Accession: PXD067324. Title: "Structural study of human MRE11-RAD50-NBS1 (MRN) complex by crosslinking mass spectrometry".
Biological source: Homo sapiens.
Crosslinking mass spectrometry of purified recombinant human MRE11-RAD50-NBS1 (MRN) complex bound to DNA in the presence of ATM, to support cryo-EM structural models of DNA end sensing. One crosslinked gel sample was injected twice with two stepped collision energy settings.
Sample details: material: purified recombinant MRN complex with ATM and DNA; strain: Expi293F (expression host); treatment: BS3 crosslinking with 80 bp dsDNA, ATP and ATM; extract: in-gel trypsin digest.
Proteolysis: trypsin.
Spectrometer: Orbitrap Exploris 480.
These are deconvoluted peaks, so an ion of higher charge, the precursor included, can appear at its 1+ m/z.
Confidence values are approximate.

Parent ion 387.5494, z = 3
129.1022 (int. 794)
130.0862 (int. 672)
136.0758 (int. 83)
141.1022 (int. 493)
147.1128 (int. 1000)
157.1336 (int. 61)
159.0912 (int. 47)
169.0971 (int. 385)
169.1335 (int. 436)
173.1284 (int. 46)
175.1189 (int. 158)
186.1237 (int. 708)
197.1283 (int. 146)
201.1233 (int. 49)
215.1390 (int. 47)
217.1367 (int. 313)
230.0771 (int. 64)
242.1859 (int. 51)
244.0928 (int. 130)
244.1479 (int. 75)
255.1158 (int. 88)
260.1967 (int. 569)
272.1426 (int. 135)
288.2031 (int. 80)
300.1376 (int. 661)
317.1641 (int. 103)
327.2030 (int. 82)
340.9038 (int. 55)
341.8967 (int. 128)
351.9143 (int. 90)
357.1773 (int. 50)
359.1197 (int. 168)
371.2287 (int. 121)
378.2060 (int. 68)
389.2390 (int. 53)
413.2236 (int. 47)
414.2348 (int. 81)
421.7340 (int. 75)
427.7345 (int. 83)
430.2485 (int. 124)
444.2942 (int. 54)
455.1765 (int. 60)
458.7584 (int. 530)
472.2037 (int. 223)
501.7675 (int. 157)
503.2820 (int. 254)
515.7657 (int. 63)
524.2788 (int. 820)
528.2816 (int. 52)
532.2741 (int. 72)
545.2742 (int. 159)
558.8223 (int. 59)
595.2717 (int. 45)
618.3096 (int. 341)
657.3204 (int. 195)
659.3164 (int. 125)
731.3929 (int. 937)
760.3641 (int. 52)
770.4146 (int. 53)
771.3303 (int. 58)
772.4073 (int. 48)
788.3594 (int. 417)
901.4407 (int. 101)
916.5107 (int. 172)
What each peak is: 147.11 is y1+; 731.39 is y6+; 524.28 is y8++; 129.10 is y1-H2O+; 130.09 is y1-NH3+; 260.20 is y2+; 458.76 is y7++; 618.31 is y5+; 217.14 is a2+; 503.28 is y4+; 472.20 is LDNE internal; 916.51 is y7+; 359.12 is DNE internal; 545.27 is MK[Carbamidomethyl]LD internal; 244.09 is NE internal; 430.25 is b3+; 371.23 is y3-H2O+; 317.16 is MK[Carbamidomethyl] internal; 901.44 is b7+; 414.23 is K[Carbamidomethyl]LD internal; 230.08 is DN internal; 515.77 is y8-NH3++; 389.24 is y3+; 528.28 is K[Carbamidomethyl]LDN internal; 242.19 is y2-H2O+; 357.18 is NEI internal; 772.41 is b6+; 413.22 is b3-NH3+
Top candidate: IMK[Carbamidomethyl]LDNEIK
Confidence in the match: 90%
Modified residues: carbamidomethylation on K3; Elemental formula: C50H89N13O16S; Precursor error: -0.6 ppm; Explained intensity: 59%; Cleavages seen: 8 of 8; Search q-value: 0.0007; Protein match: DNA repair protein RAD50 (RAD50, Q92878); Location: 265-273; Taxon: Homo sapiens; Precursor neutral mass: 1159.626 Da